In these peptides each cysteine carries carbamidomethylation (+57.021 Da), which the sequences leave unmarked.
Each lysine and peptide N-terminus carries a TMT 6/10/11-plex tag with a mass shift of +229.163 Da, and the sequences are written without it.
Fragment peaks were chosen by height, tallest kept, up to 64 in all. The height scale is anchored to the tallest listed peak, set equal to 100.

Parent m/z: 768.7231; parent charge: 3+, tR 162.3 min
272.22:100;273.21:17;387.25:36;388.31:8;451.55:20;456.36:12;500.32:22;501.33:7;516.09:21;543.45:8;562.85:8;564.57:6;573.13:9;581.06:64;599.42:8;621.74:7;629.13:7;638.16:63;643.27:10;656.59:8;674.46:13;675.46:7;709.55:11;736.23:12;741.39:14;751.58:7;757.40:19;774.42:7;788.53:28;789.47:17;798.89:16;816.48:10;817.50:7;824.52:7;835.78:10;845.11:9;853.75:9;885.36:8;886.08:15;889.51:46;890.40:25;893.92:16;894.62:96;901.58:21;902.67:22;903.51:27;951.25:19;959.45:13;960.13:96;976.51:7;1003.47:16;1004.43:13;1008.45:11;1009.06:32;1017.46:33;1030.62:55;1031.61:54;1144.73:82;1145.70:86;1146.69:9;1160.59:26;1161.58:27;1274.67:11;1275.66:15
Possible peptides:
1) LLSMNLENP(+15.99)SCNSVLDPR, fairly confident
PTMs: oxidation on P9
Explained intensity: 42%
Bond coverage: 11 of 17
Organism: Homo sapiens
Annotation: [(272.22, "y2"), (387.25, "y3"), (388.31, "y3 isotope"), (456.36, "b2"), (500.32, "y4"), (501.33, "y4 isotope"), (543.45, "b3"), (581.06, "y10^2"), (599.42, "y5"), (638.16, "y11^2"), (674.46, "b4"), (675.46, "b4 isotope"), (788.53, "b5"), (789.47, "b5 isotope"), (853.75, "b13^2"), (901.58, "b6"), (959.45, "b15^2"), (1017.46, "b16^2"), (1030.62, "b7"), (1144.73, "b8"), (1160.59, "y10"), (1274.67, "y11")]

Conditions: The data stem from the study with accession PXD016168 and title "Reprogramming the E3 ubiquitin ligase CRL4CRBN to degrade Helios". Species: Homo sapiens. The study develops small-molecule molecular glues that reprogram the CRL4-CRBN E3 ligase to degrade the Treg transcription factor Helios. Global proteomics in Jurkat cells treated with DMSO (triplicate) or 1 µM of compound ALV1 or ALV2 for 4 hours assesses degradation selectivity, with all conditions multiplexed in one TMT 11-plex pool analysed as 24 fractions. The sample: run type: fraction series; strain: Jurkat; material: cells; health: T-cell acute lymphoblastic leukemia cell line; time: 4 hours; tmt channels: vehicle (DMSO) x3, ALV1 1 µM, ALV2 1 µM; fraction: 23. Protease used: trypsin. Precursors were fragmented using CID; instrument: Orbitrap Fusion Lumos. Fragments were measured at unit resolution, so match them within 0.5 m/z.